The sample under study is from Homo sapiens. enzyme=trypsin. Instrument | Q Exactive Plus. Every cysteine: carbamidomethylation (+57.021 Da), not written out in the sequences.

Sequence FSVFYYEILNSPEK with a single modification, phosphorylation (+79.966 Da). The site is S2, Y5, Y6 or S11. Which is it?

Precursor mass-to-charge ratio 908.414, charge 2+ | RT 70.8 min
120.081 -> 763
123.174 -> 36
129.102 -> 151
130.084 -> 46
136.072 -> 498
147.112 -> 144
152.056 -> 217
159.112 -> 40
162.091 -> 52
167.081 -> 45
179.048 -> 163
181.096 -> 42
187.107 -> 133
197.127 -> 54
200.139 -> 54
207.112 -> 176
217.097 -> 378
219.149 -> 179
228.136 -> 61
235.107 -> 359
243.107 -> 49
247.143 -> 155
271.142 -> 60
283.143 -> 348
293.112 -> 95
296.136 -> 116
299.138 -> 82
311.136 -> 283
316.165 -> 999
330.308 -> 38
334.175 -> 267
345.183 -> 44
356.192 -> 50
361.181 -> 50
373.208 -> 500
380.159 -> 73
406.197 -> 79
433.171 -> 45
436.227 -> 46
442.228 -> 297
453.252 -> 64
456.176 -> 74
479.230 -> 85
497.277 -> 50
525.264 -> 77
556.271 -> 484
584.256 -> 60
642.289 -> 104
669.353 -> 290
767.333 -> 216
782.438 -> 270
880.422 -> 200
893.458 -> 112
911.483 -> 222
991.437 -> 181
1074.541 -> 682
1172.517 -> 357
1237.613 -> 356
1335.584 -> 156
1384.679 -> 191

Modification site S11, peptide FSVFYYEILNS[Phospho]PEK. The ions y6 at 767.333 and y7 at 880.422 fit S11 and not Y6. y6 at 767.333, y7 at 880.422 and y9 at 1172.517: consistent with S11, not with Y5. The signal assigned to b2 at 235.107, b3 at 334.175 and y9 at 1172.517 is compatible with S11 and not with S2.

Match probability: 0.99
Annotation: immonium F = 120.081; y1-H2O = 129.102; y1-NH3 = 130.084; y1 = 147.112; int(SV-CO) = 159.112; int(SV) = 187.107; int(LN-CO) = 200.139; a2 = 207.112; b2-H2O = 217.097; int(VF-CO) = 219.149; int(LN) = 228.136; b2 = 235.107; int(VF) = 247.143; int(FY-CO) = 283.143; int(YE) = 293.112; int(FY) = 311.136; b3-H2O = 316.165; b3 = 334.175; y3 = 373.208; int(YEI) = 406.197; y4-H3PO4 = 442.228; int(YYE) = 456.176; y5-H3PO4 = 556.271; y6-H3PO4 = 669.353; y6 = 767.333; y7-H3PO4 = 782.438; y7 = 880.422; y8-H3PO4 = 911.483; y8-H2O = 991.437; y9-H3PO4 = 1074.541; y9 = 1172.517; y10-H3PO4 = 1237.613; y10 = 1335.584; y11-H3PO4 = 1384.679